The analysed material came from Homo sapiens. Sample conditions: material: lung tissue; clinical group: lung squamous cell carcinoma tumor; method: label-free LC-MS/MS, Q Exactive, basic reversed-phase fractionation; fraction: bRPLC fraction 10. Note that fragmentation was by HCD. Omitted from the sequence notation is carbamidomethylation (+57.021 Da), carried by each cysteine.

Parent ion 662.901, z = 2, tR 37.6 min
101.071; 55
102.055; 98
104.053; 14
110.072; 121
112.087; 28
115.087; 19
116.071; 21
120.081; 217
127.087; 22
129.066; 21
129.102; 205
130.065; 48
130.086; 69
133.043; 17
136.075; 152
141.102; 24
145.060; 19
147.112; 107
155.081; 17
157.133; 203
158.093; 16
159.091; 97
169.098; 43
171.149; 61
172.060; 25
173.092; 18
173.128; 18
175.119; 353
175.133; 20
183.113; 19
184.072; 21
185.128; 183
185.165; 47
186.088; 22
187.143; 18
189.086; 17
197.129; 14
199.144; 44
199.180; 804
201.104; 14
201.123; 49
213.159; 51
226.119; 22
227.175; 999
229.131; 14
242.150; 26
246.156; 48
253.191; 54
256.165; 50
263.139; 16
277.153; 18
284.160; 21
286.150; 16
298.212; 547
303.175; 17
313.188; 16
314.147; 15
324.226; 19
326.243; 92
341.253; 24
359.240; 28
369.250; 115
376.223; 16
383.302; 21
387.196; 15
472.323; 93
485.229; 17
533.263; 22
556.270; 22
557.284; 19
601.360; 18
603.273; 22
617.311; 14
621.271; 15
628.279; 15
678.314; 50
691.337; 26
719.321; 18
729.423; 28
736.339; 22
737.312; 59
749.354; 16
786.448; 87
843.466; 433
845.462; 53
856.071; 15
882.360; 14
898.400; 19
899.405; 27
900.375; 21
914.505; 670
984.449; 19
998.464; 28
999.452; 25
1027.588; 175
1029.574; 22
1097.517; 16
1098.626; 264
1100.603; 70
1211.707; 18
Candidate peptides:
#1 ILAIAGGQELLAR 0.99
Mods: none
Molecular formula: C59H105N17O17
Calculated mass: 1323.7874 Da
Bonds covered: 12 of 12
Source protein: Protein transport protein Sec31A (SEC31A, O94979)
Residues: 600-612
Organism: Homo sapiens
Measured neutral mass: 1323.787 Da
Peak labels: 175.119 y1 +R; 246.156 y2 +A; 359.240 y3 +L; 472.323 y4 +L; 601.360 y5 +E; 729.423 y6 +Q; 786.448 y7 +G; 843.466 y8 +G; 914.505 y9 +A; 1027.588 y10 +I; 1098.626 y11 +A; 1211.707 y12 +L; 227.175 b2 +IL; 298.212 b3 +A; 158.093 y1-NH3; 229.131 y2-NH3; 199.180 a2; 129.066 int AG; 157.133 int LA-CO; 185.128 int LA; 186.088 int GQ; 242.150 int IAG; 256.165 int AIA; 313.188 int AIAG; 314.147 int AGGQ; 369.250 int LAIA; 101.071 Imm-Q; 102.055 Imm-E; 112.087 Imm-R-NH3